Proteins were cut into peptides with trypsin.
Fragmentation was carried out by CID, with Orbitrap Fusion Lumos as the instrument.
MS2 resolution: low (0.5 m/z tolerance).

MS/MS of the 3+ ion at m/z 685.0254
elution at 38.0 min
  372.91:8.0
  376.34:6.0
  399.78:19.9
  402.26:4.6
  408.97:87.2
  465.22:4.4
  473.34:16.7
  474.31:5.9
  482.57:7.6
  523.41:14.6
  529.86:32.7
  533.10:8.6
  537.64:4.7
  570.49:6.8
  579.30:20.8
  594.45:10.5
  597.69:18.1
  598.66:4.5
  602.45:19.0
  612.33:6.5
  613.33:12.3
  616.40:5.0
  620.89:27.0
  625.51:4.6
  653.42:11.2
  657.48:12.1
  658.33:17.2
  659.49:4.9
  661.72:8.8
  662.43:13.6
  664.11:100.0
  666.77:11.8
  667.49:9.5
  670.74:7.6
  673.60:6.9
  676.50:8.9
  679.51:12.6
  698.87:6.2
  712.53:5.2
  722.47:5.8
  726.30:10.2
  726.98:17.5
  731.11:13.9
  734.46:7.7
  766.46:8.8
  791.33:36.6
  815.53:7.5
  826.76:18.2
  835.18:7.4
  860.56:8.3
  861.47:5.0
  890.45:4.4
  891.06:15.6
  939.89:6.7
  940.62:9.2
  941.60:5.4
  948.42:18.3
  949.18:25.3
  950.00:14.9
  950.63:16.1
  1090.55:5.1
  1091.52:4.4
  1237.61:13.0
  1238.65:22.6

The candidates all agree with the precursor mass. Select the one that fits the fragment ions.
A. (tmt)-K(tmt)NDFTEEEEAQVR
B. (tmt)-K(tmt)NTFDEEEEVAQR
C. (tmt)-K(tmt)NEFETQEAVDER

A; (tmt)-K(tmt)NDFTEEEEAQVR. Match counts for b and y ions: 18 for A, 13 for B and 4 for C.

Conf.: confident
Peak assignments: {"402.26": "y3", "408.97": "b3^2+", "473.34": "y4", "474.31": "y4 iso1", "482.57": "b4^2+", "533.10": "b5^2+", "597.69": "b6^2+", "602.45": "y5", "673.60": "a2", "726.30": "b8^2+", "791.33": "b9^2+", "826.76": "b10^2+", "860.56": "y7", "861.47": "y7 iso1", "890.45": "b11^2+", "1090.55": "y9", "1091.52": "y9 iso1", "1237.61": "y10"}